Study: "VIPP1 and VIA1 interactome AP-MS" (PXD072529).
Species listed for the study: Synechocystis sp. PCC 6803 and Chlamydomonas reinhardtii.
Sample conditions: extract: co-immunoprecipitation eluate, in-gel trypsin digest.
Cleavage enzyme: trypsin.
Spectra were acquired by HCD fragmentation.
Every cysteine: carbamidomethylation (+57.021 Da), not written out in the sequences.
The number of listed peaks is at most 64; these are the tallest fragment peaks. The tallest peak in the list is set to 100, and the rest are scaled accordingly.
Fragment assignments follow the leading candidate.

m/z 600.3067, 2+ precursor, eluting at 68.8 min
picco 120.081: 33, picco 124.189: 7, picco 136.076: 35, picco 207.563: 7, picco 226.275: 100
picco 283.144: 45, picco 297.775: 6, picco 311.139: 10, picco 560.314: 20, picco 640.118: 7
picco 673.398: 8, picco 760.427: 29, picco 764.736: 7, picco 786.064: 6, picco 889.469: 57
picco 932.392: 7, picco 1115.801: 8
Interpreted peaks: immonium F (120.081) | immonium Y (136.076) | a2 (283.144) | b2 (311.139) | y5 (560.314) | y6 (673.398) | y7 (760.427) | y8 (889.469)
Peptide call: FYESLGLNTR [90%]
Modifications: none | Calculated monoisotopic mass: 1198.5982 Da | Mass error: +0.5 ppm | Matched intensity: 60% | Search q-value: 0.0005 | Taxon: Chlamydomonas reinhardtii | Order not shown by the fragments: F1-Y2, G6-R10